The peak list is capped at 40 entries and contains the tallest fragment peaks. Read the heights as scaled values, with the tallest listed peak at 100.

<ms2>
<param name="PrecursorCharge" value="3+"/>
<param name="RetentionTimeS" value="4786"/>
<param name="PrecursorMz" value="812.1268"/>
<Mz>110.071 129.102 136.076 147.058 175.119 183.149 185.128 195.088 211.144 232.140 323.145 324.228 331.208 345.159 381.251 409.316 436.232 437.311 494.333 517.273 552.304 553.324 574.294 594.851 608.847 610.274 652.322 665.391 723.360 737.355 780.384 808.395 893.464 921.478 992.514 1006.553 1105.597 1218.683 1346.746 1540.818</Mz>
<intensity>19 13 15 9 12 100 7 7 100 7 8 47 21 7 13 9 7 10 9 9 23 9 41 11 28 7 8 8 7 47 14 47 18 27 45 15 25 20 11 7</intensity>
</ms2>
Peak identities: 175.119 [y1+], 232.140 [y2+], 331.208 [y3+], 517.273 [y5+], 574.294 [y6+], 737.355 [y7+], 808.395 [y8+], 921.478 [y9+], 992.514 [y10+], 1105.597 [y11+], 1218.683 [y12+], 1346.746 [y13+], 1540.818 [y15+], 211.144 [b2+], 324.228 [b3+], 437.311 [b4+], 494.333 [b5+], 608.847 [b11++], 665.391 [b12++], 183.149 [a2+], 409.316 [a4+], 185.128 [internal-IA], 195.088 [internal-GH], 323.145 [internal-GHQ], 345.159 [internal-GIC(pam)], 381.251 [internal-PILG], 436.232 [internal-LGHQ], 110.071 [imm. H], 136.076 [imm. Y]
Proposed peptides:
  LPILGIC(pam)LGHQLIALAYGGEVGR, medium, 70%
Precursor neutral mass: 2433.359 Da

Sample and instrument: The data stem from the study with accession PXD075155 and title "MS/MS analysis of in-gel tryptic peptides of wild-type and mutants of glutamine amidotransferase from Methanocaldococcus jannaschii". Derived from Methanocaldococcus jannaschii. Sample conditions: material: purified recombinant glutamine amidotransferase, in-gel tryptic peptides; genotype: D110N substitution. Protease: trypsin. The instrument was Q Exactive HF.